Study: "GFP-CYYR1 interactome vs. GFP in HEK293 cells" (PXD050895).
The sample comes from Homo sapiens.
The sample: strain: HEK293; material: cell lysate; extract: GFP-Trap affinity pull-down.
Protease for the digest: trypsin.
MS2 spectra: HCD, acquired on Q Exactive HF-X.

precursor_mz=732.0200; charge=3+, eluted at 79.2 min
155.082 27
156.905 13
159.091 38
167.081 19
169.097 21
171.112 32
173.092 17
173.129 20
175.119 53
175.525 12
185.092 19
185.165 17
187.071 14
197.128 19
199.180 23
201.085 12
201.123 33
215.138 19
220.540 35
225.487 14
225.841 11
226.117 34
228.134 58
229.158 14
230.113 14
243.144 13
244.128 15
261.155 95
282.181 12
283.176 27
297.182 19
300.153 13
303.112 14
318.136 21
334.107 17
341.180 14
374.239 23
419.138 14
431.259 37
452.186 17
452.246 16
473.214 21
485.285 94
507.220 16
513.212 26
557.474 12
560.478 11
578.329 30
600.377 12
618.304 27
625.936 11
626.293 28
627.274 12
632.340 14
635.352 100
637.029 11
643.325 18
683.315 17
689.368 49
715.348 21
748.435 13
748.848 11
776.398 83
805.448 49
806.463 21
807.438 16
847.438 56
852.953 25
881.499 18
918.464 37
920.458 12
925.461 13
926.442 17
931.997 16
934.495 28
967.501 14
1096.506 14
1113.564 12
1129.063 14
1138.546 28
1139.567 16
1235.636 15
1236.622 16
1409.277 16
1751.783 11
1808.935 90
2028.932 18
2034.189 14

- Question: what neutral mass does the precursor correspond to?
  Applying (m/z − 1.00728) × 3 yields 2193.038 Da.

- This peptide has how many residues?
  Its length is 23 residues.

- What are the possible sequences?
  1. GIGMGNIGPAGMGM[+15.9949]EGIGFGINK - probable, 95%

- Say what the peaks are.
  635.352 y6+, 261.155 y2+, 228.134 b3+, 805.448 y8+, 431.259 y4+, 226.117 internal GPA, 171.112 b2+, 578.329 y5+, 626.293 b7-NH3+, 1138.546 y11+, 934.495 y9+, 513.212 b6-NH3+, 374.239 y3+, 643.325 b7+, 334.107 internal GM[+15.9949]E, 683.315 b8-NH3+, 244.128 y2-NH3+, 303.112 internal MGN, 925.461 b11+, 243.144 y2-H2O+, 748.435 y7+, 300.153 internal EGI

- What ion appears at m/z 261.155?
  The signal at m/z 261.155 is annotated y2+: the last 2 residues (NK), charge 1+.

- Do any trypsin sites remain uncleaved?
  No, none.

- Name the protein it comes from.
  Heterogeneous nuclear ribonucleoprotein M (HNRNPM, P52272), residues 323 to 345.

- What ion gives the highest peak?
  It is y6+ at m/z 635.352: the last 6 residues (GFGINK), charge 1+.